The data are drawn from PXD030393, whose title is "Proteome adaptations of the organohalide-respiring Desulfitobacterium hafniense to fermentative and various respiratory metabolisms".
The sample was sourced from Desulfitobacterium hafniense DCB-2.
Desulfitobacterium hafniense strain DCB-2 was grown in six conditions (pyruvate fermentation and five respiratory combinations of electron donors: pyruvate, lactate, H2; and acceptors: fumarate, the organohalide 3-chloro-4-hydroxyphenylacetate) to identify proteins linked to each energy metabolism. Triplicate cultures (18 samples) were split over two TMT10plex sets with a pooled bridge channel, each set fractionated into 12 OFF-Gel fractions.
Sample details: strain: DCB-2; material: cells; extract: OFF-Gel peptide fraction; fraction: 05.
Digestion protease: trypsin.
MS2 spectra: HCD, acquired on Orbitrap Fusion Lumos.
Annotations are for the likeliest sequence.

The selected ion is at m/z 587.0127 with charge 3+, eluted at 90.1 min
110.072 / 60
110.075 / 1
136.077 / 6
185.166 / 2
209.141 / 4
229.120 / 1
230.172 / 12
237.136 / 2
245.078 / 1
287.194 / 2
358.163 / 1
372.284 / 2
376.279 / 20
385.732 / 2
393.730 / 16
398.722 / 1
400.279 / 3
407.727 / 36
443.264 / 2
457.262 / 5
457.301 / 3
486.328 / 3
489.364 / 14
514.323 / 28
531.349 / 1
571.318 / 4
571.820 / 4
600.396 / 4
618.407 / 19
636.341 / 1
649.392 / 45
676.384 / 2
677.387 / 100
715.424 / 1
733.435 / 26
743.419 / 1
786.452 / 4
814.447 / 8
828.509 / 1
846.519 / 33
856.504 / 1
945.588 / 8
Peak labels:
- imm H, 110.072
- imm Y, 136.077
- internal HV-CO, 209.141
- internal LD, 229.120
- intact tag, 230.172
- internal HV, 237.136
- internal DE, 245.078
- b1, 287.194
- internal LDE, 358.163
- a2, 372.284
- y1, 376.279
- b6-H2O(2+), 398.722
- b2, 400.279
- b6(2+), 407.727
- b7(2+), 457.262
- b3, 457.301
- a4, 486.328
- y2, 489.364
- b4, 514.323
- b9(2+), 571.318
- b9(2+)+i, 571.820
- y3-H2O, 600.396
- y3, 618.407
- a5, 649.392
- b5, 677.387
- y4-H2O, 715.424
- y4, 733.435
- a6, 786.452
- b6, 814.447
- y5-H2O, 828.509
- y5, 846.519
- y6, 945.588
Best match: [TMT6plex]-GIGGYHVLDELK[TMT6plex]
Probability correct: 99%
Elemental formula: C75[13C]8H133N17[15N]2O22; Matched intensity: 94%; Bonds covered: 11 of 11; From protein: Single-stranded-DNA-specific exonuclease RecJ (Dhaf_3611, B8FQU1); Location: 398-409; Species: Desulfitobacterium hafniense; Precursor neutral mass: 1758.016 Da; Stretches of unproven order: none